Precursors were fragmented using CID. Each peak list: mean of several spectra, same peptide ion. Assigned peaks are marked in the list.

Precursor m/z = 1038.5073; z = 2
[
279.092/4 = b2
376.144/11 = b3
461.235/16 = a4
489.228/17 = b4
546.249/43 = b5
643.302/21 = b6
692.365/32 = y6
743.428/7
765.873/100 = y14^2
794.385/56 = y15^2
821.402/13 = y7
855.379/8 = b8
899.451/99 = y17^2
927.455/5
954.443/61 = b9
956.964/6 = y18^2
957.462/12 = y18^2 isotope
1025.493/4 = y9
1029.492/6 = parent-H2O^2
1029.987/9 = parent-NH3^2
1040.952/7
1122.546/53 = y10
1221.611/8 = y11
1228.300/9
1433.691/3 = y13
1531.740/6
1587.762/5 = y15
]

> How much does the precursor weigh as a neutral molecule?
2075.000 Da, calculated as (m/z − 1.00728) × 2.

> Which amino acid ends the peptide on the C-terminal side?
R, arginine.

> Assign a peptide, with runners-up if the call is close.
  YDPIGPPDVPGFEPSSFVR (99%)